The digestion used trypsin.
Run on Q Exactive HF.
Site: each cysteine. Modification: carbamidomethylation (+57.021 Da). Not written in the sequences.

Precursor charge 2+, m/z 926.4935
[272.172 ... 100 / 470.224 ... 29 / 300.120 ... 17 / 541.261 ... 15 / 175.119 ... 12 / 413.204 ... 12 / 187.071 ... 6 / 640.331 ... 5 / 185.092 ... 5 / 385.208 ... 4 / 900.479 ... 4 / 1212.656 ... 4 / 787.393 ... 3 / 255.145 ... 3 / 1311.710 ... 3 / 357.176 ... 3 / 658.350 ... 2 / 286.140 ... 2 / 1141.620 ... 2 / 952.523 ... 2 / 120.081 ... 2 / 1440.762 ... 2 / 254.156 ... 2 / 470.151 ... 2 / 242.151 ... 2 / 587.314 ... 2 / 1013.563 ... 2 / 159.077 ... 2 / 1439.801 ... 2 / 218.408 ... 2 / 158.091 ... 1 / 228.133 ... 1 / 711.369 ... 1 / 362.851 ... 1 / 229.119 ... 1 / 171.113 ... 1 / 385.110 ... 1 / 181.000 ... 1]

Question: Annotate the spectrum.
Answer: 175.119 y1, 272.172 y2, 587.314 y5, 658.350 y6, 787.393 y7, 900.479 y8, 1013.563 y9, 1141.620 y10, 1212.656 y11, 185.092 b2, 300.120 b3, 413.204 b4, 470.224 b5, 541.261 b6, 640.331 b7, 711.369 b8, 158.091 y1-NH3, 255.145 y2-NH3, 385.208 a4, 159.077 AS internal, 171.113 LG internal, 187.071 AD internal, 228.133 GAV internal, 229.119 DL internal, 242.151 QL internal, 286.140 DLG internal, 357.176 ADLG internal

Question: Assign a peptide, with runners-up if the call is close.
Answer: (ac)-AADLGAVAQLLEASLDPR
Match confidence: firm
Close rivals: n/a